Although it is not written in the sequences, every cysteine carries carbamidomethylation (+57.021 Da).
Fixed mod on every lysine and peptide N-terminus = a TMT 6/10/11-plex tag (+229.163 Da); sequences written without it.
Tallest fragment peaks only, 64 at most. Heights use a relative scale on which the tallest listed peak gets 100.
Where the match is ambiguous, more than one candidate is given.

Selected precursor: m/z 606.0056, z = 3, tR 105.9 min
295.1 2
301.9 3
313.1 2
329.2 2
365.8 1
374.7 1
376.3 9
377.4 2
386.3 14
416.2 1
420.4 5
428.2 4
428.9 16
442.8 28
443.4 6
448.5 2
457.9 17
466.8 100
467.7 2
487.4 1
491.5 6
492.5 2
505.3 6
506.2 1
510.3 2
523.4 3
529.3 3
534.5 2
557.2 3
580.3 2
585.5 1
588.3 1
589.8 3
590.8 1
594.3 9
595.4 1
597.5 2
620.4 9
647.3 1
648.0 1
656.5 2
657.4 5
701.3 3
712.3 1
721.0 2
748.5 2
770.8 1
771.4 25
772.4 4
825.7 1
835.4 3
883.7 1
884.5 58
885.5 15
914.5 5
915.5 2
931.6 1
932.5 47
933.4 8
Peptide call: WLQNIPSQDEK, 0.99
Mods: only the fixed ones | Elemental formula: C76[13C]8H132N18[15N]2O24 | Calculated mass: 1814.9932 Da | Precursor mass error: +1.0 ppm | Bonds covered: 8 of 10 | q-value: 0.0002 | Neutral mass: 1814.995 Da | Residues whose order the peaks leave open: W1-L2, S7-Q8
Fragment matches:
  376.3 y_1
  377.4 y_1 13C
  386.3 b_4^2
  442.8 b_5^2
  457.9 y_6-H2O^2
  466.8 y_6^2
  491.5 b_6^2
  505.3 y_2
  506.2 y_2 13C
  523.4 y_7^2
  529.3 b_2
  580.3 y_8^2
  589.8 b_8-H2O^2
  620.4 y_3
  657.4 b_3
  721.0 b_10^2
  771.4 b_4
  772.4 b_4 13C
  835.4 y_5
  884.5 b_5
  885.5 b_5 13C
  914.5 y_6-H2O
  915.5 y_6-H2O 13C
  932.5 y_6
  933.4 y_6 13C

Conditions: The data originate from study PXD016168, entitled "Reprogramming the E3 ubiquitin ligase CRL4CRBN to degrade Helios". This one is from Homo sapiens. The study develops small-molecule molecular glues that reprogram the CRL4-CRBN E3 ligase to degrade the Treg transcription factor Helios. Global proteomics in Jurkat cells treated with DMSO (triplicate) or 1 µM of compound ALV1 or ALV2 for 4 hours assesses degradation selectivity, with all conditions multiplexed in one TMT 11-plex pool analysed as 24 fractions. Experimental condition: run type: fraction series; strain: Jurkat; material: cells; health: T-cell acute lymphoblastic leukemia cell line; time: 4 hours; tmt channels: vehicle (DMSO) x3, ALV1 1 µM, ALV2 1 µM; fraction: 5. The proteins had been digested by trypsin. Spectra were acquired by CID fragmentation; the instrument was Orbitrap Fusion Lumos. MS2 resolution: low (0.5 m/z tolerance).